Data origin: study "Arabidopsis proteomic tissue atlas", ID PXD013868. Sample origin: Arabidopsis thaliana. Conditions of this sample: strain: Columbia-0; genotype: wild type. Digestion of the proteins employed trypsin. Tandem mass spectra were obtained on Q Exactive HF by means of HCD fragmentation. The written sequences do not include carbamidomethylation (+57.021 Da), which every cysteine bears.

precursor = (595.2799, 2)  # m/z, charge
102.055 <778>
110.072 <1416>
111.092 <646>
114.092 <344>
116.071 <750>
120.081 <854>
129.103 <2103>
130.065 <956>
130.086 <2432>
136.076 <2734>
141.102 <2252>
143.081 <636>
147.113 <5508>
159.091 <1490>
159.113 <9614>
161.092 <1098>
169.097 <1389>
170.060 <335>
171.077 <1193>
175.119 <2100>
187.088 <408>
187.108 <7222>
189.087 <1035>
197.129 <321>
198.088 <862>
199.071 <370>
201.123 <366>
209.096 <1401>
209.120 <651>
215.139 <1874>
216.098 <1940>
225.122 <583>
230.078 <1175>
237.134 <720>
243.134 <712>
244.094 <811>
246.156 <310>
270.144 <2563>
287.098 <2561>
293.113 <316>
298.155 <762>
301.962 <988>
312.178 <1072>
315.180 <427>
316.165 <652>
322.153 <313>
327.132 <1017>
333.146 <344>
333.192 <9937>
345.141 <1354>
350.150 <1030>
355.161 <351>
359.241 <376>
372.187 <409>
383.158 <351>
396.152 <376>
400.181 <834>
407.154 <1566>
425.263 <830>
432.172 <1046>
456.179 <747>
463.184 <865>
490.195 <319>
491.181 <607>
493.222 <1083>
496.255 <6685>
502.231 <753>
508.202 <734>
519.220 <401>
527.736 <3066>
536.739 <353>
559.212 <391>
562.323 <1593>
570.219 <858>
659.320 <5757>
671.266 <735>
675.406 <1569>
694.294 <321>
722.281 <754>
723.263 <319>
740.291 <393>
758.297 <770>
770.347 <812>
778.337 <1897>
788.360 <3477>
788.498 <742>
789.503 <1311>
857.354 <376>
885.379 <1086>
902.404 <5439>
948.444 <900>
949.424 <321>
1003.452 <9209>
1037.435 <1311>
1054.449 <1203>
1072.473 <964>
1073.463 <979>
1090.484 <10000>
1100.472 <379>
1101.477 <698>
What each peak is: y1 +K 147.113; y2 +W 333.192; y3 +Y 496.255; y4 +Y 659.320; y5 +E 788.360; y6 +N 902.404; y7 +T 1003.452; y7(2+) 502.231; y8 +S 1090.484; b2 +VS 187.108; y1-H2O 129.103; y1-NH3 130.086; y2-H2O 315.180; y2-NH3 316.165; y5-H2O 770.347; y6-NH3 885.379; y7-H2O(2+) 493.222; y8-H2O 1072.473; y8-NH3 1073.463; y8-H2O(2+) 536.739; b2-H2O 169.097; b3-H2O 270.144; a2 159.113; int. ST-CO 161.092; int. ST-H2O 171.077; int. ST 189.087; int. TN-H2O 198.088; int. TN 216.098; int. NE 244.094; int. EY 293.113; int. YW-CO 322.153; int. YY 327.132; int. TNE 345.141; int. YW 350.150; int. NEY 407.154; int. STNE 432.172; int. EYY 456.179; int. TNEY 508.202; int. NEYY 570.219; E immonium 102.055; Y immonium 136.076; W immonium 159.091
Assignment: VSTNEYYWK [0.99]
Monoisotopic mass: 1188.5451 Da; Backbone bonds with an ion: 8 of 8; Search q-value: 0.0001; Measured neutral mass: 1188.545 Da
Apparently also in the isolation window: DNGLLLHIHR (2+), giving y1 175.119; b2 230.078; b3 287.098; y2 312.178; b4 400.181; y3 425.263; y4 562.323; y5 675.406